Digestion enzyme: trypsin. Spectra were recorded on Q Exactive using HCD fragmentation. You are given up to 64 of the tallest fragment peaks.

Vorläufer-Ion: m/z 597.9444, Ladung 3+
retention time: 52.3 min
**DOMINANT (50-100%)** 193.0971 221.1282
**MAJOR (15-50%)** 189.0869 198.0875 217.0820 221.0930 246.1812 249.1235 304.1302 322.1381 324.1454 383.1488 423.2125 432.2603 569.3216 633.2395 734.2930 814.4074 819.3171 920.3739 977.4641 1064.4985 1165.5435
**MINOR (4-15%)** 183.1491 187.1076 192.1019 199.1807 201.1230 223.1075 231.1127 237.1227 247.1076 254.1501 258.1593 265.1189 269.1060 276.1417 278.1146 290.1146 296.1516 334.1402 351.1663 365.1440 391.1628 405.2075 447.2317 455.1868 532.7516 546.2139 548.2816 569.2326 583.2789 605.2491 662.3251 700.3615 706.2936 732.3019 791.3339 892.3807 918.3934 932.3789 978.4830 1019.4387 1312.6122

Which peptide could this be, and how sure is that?
ASGYTFTSYNMHWVK
Assignment confidence: 99%

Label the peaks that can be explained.
m/z 198.0875: b3-H2O
m/z 246.1812: y2
m/z 304.1302: int. GYT-H2O
m/z 322.1381: int. GYT
m/z 365.1440: int. SYN
m/z 383.1488: int. NMH
m/z 423.2125: int. HWV
m/z 432.2603: y3
m/z 455.1868: int. MHW
m/z 532.7516: y8^2
m/z 546.2139: int. YNMH
m/z 569.2326: int. NMHW
m/z 569.3216: y4
m/z 583.2789: y9^2
m/z 700.3615: y5
m/z 814.4074: y6
m/z 977.4641: y7
m/z 1064.4985: y8
m/z 1165.5435: y9
m/z 1312.6122: y10

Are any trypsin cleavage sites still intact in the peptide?
It has none.